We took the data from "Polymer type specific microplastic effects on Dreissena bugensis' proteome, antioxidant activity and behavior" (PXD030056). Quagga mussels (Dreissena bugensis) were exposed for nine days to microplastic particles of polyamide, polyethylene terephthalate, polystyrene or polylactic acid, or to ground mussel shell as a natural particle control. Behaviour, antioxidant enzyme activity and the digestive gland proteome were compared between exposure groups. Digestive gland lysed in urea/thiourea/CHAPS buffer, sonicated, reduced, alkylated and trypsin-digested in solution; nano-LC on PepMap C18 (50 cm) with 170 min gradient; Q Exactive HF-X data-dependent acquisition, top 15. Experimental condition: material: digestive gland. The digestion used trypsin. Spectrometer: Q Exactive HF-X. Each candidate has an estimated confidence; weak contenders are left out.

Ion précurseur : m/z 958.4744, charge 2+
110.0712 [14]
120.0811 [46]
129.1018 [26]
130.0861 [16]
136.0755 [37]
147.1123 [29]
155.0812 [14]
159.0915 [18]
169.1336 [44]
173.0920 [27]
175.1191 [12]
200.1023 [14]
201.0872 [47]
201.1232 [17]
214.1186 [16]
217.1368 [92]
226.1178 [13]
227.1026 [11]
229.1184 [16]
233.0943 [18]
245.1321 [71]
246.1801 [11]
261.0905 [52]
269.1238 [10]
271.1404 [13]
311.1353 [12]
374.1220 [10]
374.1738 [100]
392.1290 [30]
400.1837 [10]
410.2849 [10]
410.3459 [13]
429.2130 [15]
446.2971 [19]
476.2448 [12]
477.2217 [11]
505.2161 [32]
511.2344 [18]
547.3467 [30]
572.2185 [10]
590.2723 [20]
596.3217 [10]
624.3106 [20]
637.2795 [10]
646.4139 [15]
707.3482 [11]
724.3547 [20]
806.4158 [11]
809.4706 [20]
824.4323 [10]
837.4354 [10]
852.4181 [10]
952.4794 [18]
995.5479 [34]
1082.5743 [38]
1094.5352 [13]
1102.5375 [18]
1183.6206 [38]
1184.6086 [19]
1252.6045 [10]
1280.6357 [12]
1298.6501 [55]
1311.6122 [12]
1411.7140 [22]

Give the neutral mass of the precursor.
Mass (neutral) 1914.934 Da, computed as (m/z − 1.00728) × 2.

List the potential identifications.
- LMEMLDTSGEYVTSLVK (0.99)

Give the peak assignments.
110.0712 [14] unknown
120.0811 [46] unknown
129.1018 [26] y1-H2O
130.0861 [16] y1-NH3
136.0755 [37] Imm-Y
147.1123 [29] y1
155.0812 [14] unknown
159.0915 [18] unknown
169.1336 [44] unknown
173.0920 [27] unknown
175.1191 [12] unknown
200.1023 [14] unknown
201.0872 [47] unknown
201.1232 [17] int. VT
214.1186 [16] unknown
217.1368 [92] a2
226.1178 [13] unknown
227.1026 [11] unknown
229.1184 [16] int. LD
233.0943 [18] int. ME-CO
245.1321 [71] b2
246.1801 [11] y2
261.0905 [52] int. ME
269.1238 [10] unknown
271.1404 [13] unknown
311.1353 [12] unknown
374.1220 [10] int. MEM-H2O
374.1738 [100] b3
392.1290 [30] int. MEM
400.1837 [10] unknown
410.2849 [10] unknown
410.3459 [13] unknown
429.2130 [15] unknown
446.2971 [19] y4
476.2448 [12] unknown
477.2217 [11] a4
505.2161 [32] b4
511.2344 [18] unknown
547.3467 [30] y5
572.2185 [10] unknown
590.2723 [20] unknown
596.3217 [10] unknown
624.3106 [20] unknown
637.2795 [10] unknown
646.4139 [15] y6
707.3482 [11] unknown
724.3547 [20] unknown
806.4158 [11] unknown
809.4706 [20] y7
824.4323 [10] unknown
837.4354 [10] unknown
852.4181 [10] unknown
952.4794 [18] unknown
995.5479 [34] y9
1082.5743 [38] y10
1094.5352 [13] unknown
1102.5375 [18] unknown
1183.6206 [38] y11
1184.6086 [19] unknown
1252.6045 [10] unknown
1280.6357 [12] y12-H2O
1298.6501 [55] y12
1311.6122 [12] unknown
1411.7140 [22] y13